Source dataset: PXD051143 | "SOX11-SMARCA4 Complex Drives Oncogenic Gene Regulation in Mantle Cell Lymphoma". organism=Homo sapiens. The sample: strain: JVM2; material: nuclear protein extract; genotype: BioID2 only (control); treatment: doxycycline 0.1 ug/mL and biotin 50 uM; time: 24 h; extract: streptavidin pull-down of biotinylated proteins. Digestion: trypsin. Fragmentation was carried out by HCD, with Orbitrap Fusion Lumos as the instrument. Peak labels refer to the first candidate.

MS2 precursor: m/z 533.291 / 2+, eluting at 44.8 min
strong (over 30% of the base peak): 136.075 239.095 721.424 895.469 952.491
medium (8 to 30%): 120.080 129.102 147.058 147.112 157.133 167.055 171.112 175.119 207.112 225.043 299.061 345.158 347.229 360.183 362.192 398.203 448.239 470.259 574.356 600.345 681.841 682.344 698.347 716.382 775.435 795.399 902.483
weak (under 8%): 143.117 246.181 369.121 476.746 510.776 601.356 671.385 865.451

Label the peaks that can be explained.
147.112 y1 | 246.181 y2 | 347.229 y3 | 574.356 y5 | 721.424 y6 | 895.469 y7 | 448.239 y7++ | 952.491 y8 | 476.746 y8++ | 171.112 b2 | 345.158 b3 | 129.102 y1-H2O | 143.117 a2 | 120.080 Imm-F

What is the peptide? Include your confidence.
{"LGC[+71.0371]FNLTVK": "90%"}

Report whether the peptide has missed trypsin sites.
None.

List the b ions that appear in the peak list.
b2 and b3.

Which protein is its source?
Histone deacetylase 2 (HDAC2, Q92769), residues 272 to 280.

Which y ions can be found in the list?
y1, y2, y3, y5, y6, y7 and y8.